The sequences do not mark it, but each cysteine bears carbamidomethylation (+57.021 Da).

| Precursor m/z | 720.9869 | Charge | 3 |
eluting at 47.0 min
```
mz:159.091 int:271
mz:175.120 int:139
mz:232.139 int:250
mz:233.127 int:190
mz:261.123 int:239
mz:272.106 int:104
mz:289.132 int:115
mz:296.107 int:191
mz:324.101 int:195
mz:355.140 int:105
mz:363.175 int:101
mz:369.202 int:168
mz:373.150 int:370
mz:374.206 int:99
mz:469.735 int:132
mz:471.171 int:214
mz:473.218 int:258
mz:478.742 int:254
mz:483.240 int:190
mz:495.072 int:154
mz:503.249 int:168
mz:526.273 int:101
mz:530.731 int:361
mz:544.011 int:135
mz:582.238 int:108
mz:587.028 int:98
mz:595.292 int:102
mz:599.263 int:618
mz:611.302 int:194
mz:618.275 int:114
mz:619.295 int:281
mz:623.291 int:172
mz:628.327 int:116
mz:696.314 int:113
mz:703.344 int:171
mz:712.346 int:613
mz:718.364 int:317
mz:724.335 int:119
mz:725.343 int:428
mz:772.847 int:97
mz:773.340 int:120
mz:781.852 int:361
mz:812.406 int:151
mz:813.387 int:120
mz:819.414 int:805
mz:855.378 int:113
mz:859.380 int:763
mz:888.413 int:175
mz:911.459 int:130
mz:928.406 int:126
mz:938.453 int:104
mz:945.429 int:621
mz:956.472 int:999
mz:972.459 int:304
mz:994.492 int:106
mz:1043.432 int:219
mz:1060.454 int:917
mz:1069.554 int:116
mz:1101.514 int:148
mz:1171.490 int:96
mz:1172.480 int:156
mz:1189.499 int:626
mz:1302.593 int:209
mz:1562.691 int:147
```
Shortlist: no peptide assigned

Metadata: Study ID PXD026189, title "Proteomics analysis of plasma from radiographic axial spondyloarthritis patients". This sample is of Homo sapiens origin. Plasma proteomics of biologic-naive axial spondyloarthritis patients before and during treatment with the TNF inhibitor adalimumab, sampled at baseline, day 3-5, week 2 and week 14. Patients were classified as responders or non-responders by ASAS20 at week 14 to find markers of treatment effect and response. Conditions of this sample: material: depleted plasma; treatment: adalimumab; clinical group: axial spondyloarthritis, non-responder. The peptides come from proteins digested with trypsin. These spectra were measured on Q Exactive HF.